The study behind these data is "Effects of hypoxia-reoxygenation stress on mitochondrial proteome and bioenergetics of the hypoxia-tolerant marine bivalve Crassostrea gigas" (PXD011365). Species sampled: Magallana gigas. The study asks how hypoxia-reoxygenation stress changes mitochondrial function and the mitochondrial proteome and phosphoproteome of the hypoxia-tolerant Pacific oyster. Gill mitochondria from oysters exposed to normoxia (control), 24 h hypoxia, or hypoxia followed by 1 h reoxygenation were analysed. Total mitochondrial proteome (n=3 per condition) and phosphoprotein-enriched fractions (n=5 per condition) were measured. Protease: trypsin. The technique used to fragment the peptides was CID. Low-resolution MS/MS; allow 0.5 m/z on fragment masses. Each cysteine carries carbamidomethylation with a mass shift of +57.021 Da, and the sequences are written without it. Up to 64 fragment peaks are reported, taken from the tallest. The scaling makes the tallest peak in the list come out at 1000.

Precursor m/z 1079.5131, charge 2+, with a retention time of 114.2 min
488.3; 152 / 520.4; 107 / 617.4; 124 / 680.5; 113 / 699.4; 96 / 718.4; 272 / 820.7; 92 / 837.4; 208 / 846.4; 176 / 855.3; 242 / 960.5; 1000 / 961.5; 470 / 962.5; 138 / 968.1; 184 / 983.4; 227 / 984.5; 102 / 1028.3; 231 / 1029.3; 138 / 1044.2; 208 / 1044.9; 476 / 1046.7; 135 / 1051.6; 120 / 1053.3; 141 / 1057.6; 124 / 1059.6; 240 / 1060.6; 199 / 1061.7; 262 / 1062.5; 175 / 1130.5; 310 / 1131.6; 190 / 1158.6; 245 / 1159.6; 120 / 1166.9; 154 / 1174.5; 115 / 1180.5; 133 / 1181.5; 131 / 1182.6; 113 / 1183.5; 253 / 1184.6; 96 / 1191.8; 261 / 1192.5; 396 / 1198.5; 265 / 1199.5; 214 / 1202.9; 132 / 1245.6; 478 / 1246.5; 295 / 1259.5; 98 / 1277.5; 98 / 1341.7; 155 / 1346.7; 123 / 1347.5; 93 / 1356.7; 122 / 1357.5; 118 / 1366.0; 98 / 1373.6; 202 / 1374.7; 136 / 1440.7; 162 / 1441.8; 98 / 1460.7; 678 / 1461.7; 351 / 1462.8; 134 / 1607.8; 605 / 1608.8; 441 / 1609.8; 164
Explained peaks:
ion	m/z
y4	488.3
y5 +E	617.4
y6 +T	718.4
y7 +Q	846.4
y8 +N	960.5
y9 +V	1059.6
y10 +A	1130.5
y11 +D	1245.6
y12 +Q	1373.6
y13 +S	1460.7
y14 +F	1607.8
b9	1028.3
b11 +AV	1198.5
b13 +NQ	1440.7
b11-H2O	1180.5
y8 isotope	961.5
b9 isotope	1029.3
y9 isotope	1060.6
y10 isotope	1131.6
b11 isotope	1199.5
y11 isotope	1246.5
y12 isotope	1374.7
b13 isotope	1441.8
y13 isotope	1461.7
y14 isotope	1608.8
Candidate: FGCSVFSQDAVNQTEEVLK
P(correct): 99%
Next best: none found
PTMs: only the fixed ones | Formula: C93H144N24O33S | Protein match: DZIP3-like HEPN domain-containing protein (A0A8W8JTI0) | Measured neutral mass: 2157.012 Da